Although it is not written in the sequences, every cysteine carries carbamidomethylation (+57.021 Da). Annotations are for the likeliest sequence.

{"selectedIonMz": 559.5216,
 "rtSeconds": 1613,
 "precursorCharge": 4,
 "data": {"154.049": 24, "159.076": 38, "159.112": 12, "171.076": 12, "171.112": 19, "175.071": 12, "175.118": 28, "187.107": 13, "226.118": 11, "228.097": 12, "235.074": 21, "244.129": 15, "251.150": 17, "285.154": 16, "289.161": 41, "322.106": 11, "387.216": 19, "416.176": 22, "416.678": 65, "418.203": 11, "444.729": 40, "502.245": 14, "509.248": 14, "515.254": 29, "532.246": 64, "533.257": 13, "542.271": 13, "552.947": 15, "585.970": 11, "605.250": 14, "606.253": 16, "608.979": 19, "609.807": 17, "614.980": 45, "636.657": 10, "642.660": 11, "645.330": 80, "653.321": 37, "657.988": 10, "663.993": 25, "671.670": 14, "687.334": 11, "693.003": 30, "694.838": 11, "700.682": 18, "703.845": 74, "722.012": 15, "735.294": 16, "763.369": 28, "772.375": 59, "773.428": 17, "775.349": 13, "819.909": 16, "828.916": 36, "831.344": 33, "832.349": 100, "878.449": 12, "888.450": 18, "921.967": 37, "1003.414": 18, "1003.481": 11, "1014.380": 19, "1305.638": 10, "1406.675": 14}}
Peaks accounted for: 175.118 y1, 289.161 y2, 418.203 y3, 532.246 y4, 645.330 y5, 773.428 y6, 387.216 y6²⁺, 888.450 y7, 444.729 y7²⁺, 1003.481 y8, 502.245 y8²⁺, 609.807 y10²⁺, 1305.638 y11, 653.321 y11²⁺, 1406.675 y12, 703.845 y12²⁺, 772.375 y13²⁺, 515.254 y13³⁺, 828.916 y14²⁺, 552.947 y14³⁺, 878.449 y15²⁺, 585.970 y15³⁺, 921.967 y16²⁺, 614.980 y16³⁺, 663.993 y17³⁺, 693.003 y18³⁺, 722.012 y19³⁺, 159.076 b2, 694.838 y12-H2O²⁺, 763.369 y13-H2O²⁺, 819.909 y14-H2O²⁺, 228.097 b3-H2O, 416.176 b5-CH4SO, 159.112 int SV-CO, 175.071 int SS, 187.107 int SV, 235.074 int SM(+15.99), 244.129 int KD, 251.150 int LH, 322.106 int SSM(+15.99)
Top candidate: ASSM(+15.99)SVLHTSSKDDKLNENR [99%]
Mods: oxidation on M4; Chemical formula: C89H151N29O36S; Theoretical neutral mass: 2234.0597 Da; Mass error: -1.1 ppm; Intensity explained: 67%; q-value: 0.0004

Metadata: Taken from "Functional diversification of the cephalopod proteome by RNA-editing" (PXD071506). Species listed for the study: Homo sapiens and Doryteuthis pealeii. Peptides were produced with trypsin as the protease. Mass spectrometer: Orbitrap Exploris 480. Fragmentation method: HCD.